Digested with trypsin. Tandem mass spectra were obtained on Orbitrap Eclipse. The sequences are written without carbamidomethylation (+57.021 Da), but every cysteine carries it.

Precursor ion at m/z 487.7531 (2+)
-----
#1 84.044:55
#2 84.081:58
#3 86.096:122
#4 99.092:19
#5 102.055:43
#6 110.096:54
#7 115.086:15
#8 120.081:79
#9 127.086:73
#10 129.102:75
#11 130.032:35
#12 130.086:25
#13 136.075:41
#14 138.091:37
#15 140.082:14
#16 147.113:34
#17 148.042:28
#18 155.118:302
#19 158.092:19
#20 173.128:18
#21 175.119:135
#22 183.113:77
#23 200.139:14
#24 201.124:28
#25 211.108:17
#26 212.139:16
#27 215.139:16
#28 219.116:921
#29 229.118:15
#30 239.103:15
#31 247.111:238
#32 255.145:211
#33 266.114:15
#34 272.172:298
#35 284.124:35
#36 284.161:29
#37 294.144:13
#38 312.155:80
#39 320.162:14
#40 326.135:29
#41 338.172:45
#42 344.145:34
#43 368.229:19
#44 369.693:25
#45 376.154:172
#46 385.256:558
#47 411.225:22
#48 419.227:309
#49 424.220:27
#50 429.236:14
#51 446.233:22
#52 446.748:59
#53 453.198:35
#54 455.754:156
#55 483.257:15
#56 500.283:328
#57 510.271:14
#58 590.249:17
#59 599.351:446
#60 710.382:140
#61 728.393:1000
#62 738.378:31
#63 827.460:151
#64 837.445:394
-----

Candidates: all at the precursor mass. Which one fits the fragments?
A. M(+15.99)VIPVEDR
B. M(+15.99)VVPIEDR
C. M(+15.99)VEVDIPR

Answer: C
Matching b and y ions: 4 for A, 4 for B and 10 for C.

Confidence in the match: firm, 99%
Peak annotations: 175.119 (y1), 272.172 (y2), 385.256 (y3), 500.283 (y4), 599.351 (y5), 728.393 (y6), 827.460 (y7), 247.111 (b2), 376.154 (b3), 590.249 (b5), 158.092 (y1-NH3), 255.145 (y2-NH3), 368.229 (y3-NH3), 483.257 (y4-NH3), 710.382 (y6-H2O), 183.113 (b2-CH4SO), 312.155 (b3-CH4SO), 411.225 (b4-CH4SO), 219.116 (a2), 455.754 (p-CH4SO²⁺), 201.124 (int(VE-CO)), 211.108 (int(VE-H2O)), 229.118 (int(VE)), 326.135 (int(EVD-H2O)), 344.145 (int(EVD)), 84.044 (Imm-E-H2O), 86.096 (Imm-L/I), 102.055 (Imm-E)